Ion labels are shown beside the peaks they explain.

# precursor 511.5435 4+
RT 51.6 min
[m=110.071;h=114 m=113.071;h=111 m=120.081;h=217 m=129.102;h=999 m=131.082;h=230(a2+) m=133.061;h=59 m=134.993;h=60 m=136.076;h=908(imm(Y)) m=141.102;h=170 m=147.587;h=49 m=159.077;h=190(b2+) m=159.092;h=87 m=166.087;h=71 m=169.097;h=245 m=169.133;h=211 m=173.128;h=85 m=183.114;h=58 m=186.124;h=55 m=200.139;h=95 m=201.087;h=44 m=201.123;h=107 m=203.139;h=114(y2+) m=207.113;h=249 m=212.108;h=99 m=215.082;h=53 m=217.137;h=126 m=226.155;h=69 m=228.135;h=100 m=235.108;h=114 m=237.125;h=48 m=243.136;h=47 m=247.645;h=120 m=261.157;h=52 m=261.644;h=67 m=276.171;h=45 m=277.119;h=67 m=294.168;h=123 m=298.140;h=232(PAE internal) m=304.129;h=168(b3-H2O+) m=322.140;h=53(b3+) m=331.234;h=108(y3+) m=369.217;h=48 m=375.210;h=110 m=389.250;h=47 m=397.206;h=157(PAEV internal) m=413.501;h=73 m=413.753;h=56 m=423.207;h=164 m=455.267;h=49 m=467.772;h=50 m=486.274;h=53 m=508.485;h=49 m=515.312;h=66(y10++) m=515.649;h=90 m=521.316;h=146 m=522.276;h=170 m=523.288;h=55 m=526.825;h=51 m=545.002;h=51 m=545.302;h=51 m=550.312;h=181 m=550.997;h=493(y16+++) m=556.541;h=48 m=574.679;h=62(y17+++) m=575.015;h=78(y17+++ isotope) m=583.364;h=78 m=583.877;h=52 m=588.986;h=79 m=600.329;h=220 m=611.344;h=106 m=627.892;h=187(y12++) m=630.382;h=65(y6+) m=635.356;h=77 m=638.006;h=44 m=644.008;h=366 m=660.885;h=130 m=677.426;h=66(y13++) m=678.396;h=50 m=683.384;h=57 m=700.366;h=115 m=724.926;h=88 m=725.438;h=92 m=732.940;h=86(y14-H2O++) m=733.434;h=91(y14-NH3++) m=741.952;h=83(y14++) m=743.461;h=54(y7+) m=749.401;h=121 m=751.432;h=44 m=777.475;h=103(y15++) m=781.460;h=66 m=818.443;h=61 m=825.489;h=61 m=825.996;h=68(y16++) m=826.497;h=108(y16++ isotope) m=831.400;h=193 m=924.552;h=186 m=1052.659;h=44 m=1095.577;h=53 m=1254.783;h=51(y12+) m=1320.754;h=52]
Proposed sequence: GTYAPAEVPKSKALEAVKLA
Chance of being right: 99%
PTMs: none
Calculated mass: 2042.1412 Da
Precursor error: +1.8 ppm
Share of listed intensity explained: 32%
Backbone bonds with an ion: 12 of 19
Taxon: Homo sapiens
Order not shown by the fragments: G1-T2, P9-K10, S11-A13, E15-V17, L19-A20
Looks chimeric with: RHEVININLKNKPEWFFKKN, charge 5, m/z 511.69; its peaks: y1+ 133.06, y2+ 261.16, b2+ 294.17, y3+ 389.25, b3+ 423.21, b4+ 522.28, y5+ 683.38, b6+ 749.40

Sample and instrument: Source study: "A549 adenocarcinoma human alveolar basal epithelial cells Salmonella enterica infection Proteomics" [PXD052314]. Species in the dataset: Escherichia coli and Homo sapiens. Recorded for this sample: strain: A549; material: cells. Data were acquired on peptides that had not been treated with a protease. Spectra were recorded on Orbitrap Exploris 480 using HCD fragmentation.